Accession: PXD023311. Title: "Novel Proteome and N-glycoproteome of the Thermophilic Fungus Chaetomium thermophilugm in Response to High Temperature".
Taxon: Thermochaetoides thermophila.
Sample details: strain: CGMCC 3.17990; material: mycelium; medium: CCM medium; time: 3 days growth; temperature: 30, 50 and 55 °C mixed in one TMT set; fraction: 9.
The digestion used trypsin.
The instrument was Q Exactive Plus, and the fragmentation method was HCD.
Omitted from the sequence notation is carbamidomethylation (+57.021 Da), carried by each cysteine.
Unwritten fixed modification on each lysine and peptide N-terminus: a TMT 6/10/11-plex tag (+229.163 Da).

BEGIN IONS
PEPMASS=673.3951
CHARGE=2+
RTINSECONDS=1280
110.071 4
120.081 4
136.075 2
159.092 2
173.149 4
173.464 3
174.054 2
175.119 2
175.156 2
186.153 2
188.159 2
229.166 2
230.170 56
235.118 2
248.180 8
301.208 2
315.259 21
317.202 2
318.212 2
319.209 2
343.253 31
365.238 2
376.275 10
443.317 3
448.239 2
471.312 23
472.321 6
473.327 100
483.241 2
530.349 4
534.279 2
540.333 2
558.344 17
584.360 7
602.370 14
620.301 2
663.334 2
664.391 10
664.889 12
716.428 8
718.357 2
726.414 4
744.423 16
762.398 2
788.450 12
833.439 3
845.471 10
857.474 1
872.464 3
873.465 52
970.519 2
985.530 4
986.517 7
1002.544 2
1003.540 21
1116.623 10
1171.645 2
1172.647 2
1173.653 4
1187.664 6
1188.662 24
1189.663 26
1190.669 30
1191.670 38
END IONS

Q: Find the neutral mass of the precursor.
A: Evaluating 2 × (m/z − 1.00728) gives 1344.776 Da.

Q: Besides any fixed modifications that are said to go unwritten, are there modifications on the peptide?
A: Negative.

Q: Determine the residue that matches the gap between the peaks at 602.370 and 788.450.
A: It works out to 186.080, which fits tryptophan (W) (residue mass 186.079).

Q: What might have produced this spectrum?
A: IQSWEPK
Assignment confidence: almost certain

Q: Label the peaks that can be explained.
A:
159.09  imm. W
230.17  whole tag
315.26  a1
343.25  b1
376.28  y1
443.32  a2
471.31  b2
473.33  y2
530.35  a3
540.33  b3-H2O
558.34  b3
584.36  y3-H2O
602.37  y3
664.39  precursor-H2O++
664.89  precursor-NH3++
716.43  a4
726.41  b4-H2O
744.42  b4
788.45  y4
845.47  a5
857.47  y5-H2O
873.47  b5
970.52  b6
985.53  y6-H2O
986.52  y6-NH3
1003.54  y6

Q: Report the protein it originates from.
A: NADH dehydrogenase [ubiquinone] 1 alpha subcomplex subunit (CTHT_0027690, G0S775, Chaetomium thermophilum), residues 241 to 247.

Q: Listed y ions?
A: y1, y2, y3, y4 and y6.